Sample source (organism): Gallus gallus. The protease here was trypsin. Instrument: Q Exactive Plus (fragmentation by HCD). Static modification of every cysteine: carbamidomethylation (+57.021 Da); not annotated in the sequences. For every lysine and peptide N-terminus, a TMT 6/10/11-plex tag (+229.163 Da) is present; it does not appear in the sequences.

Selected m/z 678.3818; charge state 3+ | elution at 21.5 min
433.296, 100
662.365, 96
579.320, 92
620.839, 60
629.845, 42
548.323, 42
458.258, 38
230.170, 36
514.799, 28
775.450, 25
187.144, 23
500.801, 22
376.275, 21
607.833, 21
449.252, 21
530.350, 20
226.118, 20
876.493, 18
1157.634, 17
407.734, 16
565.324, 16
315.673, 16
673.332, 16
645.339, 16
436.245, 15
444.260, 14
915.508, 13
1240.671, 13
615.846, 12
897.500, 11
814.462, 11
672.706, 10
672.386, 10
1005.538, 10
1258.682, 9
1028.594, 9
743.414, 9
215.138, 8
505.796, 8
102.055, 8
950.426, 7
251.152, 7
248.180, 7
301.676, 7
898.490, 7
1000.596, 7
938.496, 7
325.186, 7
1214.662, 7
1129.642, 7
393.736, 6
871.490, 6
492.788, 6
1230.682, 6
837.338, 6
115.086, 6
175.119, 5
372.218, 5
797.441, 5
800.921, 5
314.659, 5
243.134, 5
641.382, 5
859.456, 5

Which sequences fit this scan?
RDEIATLETINN[Deamidated]GK
Estimated confidence: almost certain, 99%
Alternative assignments: -

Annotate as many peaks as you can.
376.275,y1
433.296,y2
548.323,y3
662.365,y4
775.450,y5
876.493,y6
1005.538,y7
251.152,b2^2
315.673,b3^2
372.218,b4^2
814.462,b5
407.734,b5^2
915.508,b6
458.258,b6^2
1028.594,b7
514.799,b7^2
1157.634,b8
579.320,b8^2
1258.682,b9
629.845,b9^2
800.921,b12^2
645.339,y4-17
797.441,b5-17
897.500,b6-18
898.490,b6-17
449.252,b6-18^2
505.796,b7-18^2
1240.671,b9-18
620.839,b9-18^2
1000.596,a7
1129.642,a8
1230.682,a9
672.706,prec-17^3
187.144,internal-TL-28
215.138,internal-TL
243.134,internal-EI
102.055,Imm-E
230.170,tag ion

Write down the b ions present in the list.
b2, b3, b4, b5, b6, b7, b8, b9 and b12.

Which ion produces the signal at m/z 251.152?
The signal at m/z 251.152 corresponds to b2^2, namely the first 2 residues (RD), charge 2+.